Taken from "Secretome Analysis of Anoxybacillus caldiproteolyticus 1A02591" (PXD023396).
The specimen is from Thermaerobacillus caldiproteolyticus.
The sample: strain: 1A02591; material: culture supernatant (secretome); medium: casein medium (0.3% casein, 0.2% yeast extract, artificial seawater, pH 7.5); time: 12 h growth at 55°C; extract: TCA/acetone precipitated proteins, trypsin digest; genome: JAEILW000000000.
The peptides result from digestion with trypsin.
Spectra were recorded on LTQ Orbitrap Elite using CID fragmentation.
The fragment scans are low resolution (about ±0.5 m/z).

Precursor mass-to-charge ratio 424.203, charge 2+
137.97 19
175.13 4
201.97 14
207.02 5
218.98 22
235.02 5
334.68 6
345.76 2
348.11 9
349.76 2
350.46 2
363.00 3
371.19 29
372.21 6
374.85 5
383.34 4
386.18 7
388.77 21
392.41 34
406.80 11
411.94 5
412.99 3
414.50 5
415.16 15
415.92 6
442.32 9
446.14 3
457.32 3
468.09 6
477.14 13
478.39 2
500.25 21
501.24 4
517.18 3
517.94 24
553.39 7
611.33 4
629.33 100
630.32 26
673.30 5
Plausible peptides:
1) AM[+15.9949]EEPVR - 99%
Modifications: oxidation on M2 | Calculated mass: 846.3906 Da | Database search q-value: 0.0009 | Species: Thermaerobacillus caldiproteolyticus | Order not shown by the fragments: P5-V6
Assigned peaks:
137.97 19 ?
175.13 4 y1
201.97 14 ?
207.02 5 ?
218.98 22 b2
235.02 5 ?
334.68 6 ?
345.76 2 ?
348.11 9 b3
349.76 2 ?
350.46 2 ?
363.00 3 ?
371.19 29 y3
372.21 6 y3 isotope
374.85 5 ?
383.34 4 ?
386.18 7 ?
388.77 21 y6^2
392.41 34 ?
406.80 11 ?
411.94 5 ?
412.99 3 ?
414.50 5 ?
415.16 15 precursor-H2O^2
415.92 6 ?
442.32 9 ?
446.14 3 ?
457.32 3 ?
468.09 6 ?
477.14 13 b4
478.39 2 ?
500.25 21 y4
501.24 4 y4 isotope
517.18 3 ?
517.94 24 ?
553.39 7 ?
611.33 4 y5-H2O
629.33 100 y5
630.32 26 y5 isotope
673.30 5 b6